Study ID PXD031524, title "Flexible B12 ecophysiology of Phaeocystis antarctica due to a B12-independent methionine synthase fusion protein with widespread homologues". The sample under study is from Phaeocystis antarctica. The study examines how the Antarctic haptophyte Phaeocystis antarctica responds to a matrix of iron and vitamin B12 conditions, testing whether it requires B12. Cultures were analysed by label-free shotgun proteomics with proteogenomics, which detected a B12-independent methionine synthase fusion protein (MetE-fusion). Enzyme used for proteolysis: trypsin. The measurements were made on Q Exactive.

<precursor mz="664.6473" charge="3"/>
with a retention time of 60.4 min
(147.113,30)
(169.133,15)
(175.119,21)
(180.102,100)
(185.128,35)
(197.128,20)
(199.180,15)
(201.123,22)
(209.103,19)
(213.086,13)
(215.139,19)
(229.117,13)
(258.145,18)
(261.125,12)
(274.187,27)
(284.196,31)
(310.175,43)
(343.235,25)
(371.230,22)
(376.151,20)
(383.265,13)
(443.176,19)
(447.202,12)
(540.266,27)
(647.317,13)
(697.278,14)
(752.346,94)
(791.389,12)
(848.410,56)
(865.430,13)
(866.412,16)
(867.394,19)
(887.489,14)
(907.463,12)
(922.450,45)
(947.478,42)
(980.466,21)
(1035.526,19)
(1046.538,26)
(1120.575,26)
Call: LM[Oxidation]DIDSEHLGIPDTEYK
Confidence: almost certain, 99%
Modifications: oxidation on M2
Elemental formula: C86H134N20O32S
Error: +0.3 ppm
Explained intensity: 43%
Bond coverage: 9 of 16
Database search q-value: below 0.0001
Taxon: Phaeocystis antarctica
Matched peaks:
m/z 147.113: y1
m/z 197.128: b2-CH4SO
m/z 261.125: b2
m/z 284.196: internal LGI
m/z 310.175: y2
m/z 376.151: b3
m/z 443.176: internal PDTE
m/z 540.266: y4
m/z 752.346: y6
m/z 848.410: y7-NH3
m/z 865.430: y7
m/z 866.412: y15++
m/z 922.450: y8
m/z 1035.526: y9